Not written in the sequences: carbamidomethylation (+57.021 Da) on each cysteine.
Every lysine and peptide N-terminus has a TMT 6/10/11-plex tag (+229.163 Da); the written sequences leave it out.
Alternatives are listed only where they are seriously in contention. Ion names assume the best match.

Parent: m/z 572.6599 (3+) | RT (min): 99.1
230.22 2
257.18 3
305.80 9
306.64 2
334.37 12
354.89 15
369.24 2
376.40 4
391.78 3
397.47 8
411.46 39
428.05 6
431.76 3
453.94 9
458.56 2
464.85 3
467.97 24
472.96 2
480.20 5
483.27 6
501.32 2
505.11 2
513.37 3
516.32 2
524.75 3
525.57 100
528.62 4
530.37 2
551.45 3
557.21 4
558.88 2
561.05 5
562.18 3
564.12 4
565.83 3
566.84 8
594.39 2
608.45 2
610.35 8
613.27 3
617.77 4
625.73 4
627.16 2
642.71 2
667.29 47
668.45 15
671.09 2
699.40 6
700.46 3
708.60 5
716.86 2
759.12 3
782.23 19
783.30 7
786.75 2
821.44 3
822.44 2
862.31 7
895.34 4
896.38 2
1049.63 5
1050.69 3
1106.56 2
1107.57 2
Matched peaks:
483.27	y4
667.29	y6
334.37	y6^2+
782.23	y7
391.78	y7^2+
895.34	y8
480.20	b2
354.89	b4^2+
821.44	b5
411.46	b5^2+
467.97	b6^2+
1049.63	b7
525.57	b7^2+
668.45	y6 iso1
783.30	y7 iso1
822.44	b5 iso1
896.38	y8 iso1
1050.69	b7 iso1
Sequence: IHLDIIDPSPNPR (confidence 99%)
Modified residues: only the fixed ones
Chemical formula: C74[13C]4H127N20[15N]O22
Theoretical neutral mass: 1714.9569 Da
Precursor mass error: +0.6 ppm
Intensity explained: 65%
Bond coverage: 6 of 12
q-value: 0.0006
Protein: Serine/threonine protein kinase (PAPYR_3676, A0ABQ8UU69)
Precursor neutral mass: 1714.958 Da
Residues whose order the peaks leave open: I1-H2, L3-D4, P8-S9, P10-R13

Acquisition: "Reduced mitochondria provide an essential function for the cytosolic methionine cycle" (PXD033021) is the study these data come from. The sample analysed here came from Paratrimastix pyriformis. The sample: material: cells; tmt channels: differential centrifugation subcellular fractions (LOPIT). Enzyme: trypsin. MS/MS on Orbitrap Fusion, fragmentation by CID. The fragment scans are low resolution (about ±0.5 m/z).